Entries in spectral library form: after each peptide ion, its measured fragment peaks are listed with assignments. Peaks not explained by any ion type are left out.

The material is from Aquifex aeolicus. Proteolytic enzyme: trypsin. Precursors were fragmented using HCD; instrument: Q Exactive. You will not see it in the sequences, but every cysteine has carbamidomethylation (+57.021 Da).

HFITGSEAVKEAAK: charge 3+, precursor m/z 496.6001
```
(159.077,11) <internal-TG>,
(171.113,8) <internal-AV>,
(187.144,56) <internal-IT-CO>,
(201.124,10) <y2-NH3>,
(215.139,15) <internal-IT>,
(218.150,18) <y2>,
(233.165,38) <internal-FI-CO>,
(257.140,70) <a2>,
(261.158,21) <internal-FI>,
(273.665,8) <y5++>,
(285.134,100) <b2>,
(289.187,20) <y3>,
(313.154,8) <b6-H2O++>,
(323.200,15) <y6++>,
(329.181,12) <internal-KEA>,
(357.213,11) <internal-VKE>,
(358.719,22) <y7++>,
(377.679,16) <b7-H2O++>,
(380.207,16) <b3-H2O>,
(398.218,24) <b3>,
(400.220,28) <y4-H2O>,
(414.235,25) <y8-H2O++>,
(418.228,32) <y4>,
(428.251,8) <internal-EAVK>,
(466.754,16) <y9++>,
(481.254,10) <b4-H2O>,
(490.598,14) <p-H2O+++>,
(490.930,15) <p-NH3+++>,
(528.313,8) <y5-H2O>,
(536.790,8) <y11-H2O++>,
(538.275,8) <b5-H2O>,
(545.790,48) <y11++>,
(546.326,67) <y5>,
(556.290,32) <b5>,
(600.311,13) <b11++>,
(602.331,30) <y12++>,
(625.306,35) <b6-H2O>,
(635.826,13) <b12++>,
(643.319,25) <b6>,
(645.395,51) <y6>,
(675.867,24) <y13++>,
(716.429,52) <y7>,
(754.357,15) <b7-H2O>,
(772.364,63) <b7>,
(825.395,8) <b8-H2O>,
(843.397,45) <b8>,
(845.473,16) <y8>,
(932.506,8) <y9>,
(942.471,37) <b9>,
(989.519,26) <y10>,
(1090.572,41) <y11>
```
Confidence: confident, 99%

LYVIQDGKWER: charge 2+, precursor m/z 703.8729
```
(175.119,23) <y1>,
(242.149,25) <internal-IQ>,
(249.160,67) <a2>,
(277.154,100) <b2>,
(376.222,23) <b3>,
(516.266,29) <y8++>,
(565.803,40) <y9++>,
(675.360,50) <y5>,
(790.386,38) <y6>,
(918.444,61) <y7>,
(1031.532,69) <y8>,
(1130.593,35) <y9>
```
Confidence: confident, 99%

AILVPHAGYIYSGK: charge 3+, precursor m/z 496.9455
```
(157.134,100) <a2>,
(185.128,21) <b2>,
(204.134,8) <y2>,
(291.166,10) <y3>,
(306.156,4) <internal-PHA>,
(489.244,4) <y9-H2O++>,
(526.239,5) <internal-PHAGY>,
(537.772,11) <y10-H2O++>,
(546.777,83) <y10++>,
(596.316,6) <y11++>,
(639.327,4) <internal-PHAGYI>,
(787.395,14) <y7>,
(858.432,46) <y8>,
(995.492,10) <y9>,
(1092.541,20) <y10>
```
Confidence: confident, 99%